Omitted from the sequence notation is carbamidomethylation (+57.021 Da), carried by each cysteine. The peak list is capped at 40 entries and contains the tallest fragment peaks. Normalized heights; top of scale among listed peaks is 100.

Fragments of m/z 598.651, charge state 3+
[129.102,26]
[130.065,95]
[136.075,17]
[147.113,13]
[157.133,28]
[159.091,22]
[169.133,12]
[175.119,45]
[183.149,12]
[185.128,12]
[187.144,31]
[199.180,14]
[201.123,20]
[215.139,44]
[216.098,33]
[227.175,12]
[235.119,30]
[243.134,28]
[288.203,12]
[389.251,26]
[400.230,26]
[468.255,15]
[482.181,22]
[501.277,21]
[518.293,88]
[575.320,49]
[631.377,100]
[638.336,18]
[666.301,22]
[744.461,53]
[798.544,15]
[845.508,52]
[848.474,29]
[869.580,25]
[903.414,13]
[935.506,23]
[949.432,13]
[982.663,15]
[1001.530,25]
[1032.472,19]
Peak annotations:
y1	175.119
y2	288.203
y3	389.251
y4	518.293
y5	631.377
y6	744.461
y7	845.508
b2	185.128
b6	666.301
b8	949.432
b9-H2O	1032.472
a2	157.133
internal TL-CO	187.144
internal LL-CO	199.180
internal TL	215.139
internal LL	227.175
internal PH	235.119
internal LE	243.134
internal PHCS	482.181
immonium W	159.091
Likeliest peptide: ALPHCSPWTLLETLR (near certain, 99%)
Elemental formula: C81H128N22O22S
Calculated mass: 1792.9294 Da
Share of listed intensity explained: 57%
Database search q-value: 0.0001
Protein: adenosine deaminase (ada2a, A0A8P4G042)
Residues: 168-182
Taxon: Dicentrarchus labrax
Precursor neutral mass: 1792.931 Da

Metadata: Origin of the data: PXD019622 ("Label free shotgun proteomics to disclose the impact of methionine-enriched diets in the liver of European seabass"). Sample from Dicentrarchus labrax. Sample details: material: liver; time: 85 days of feeding. The protease used was trypsin. MS/MS acquired on Q Exactive.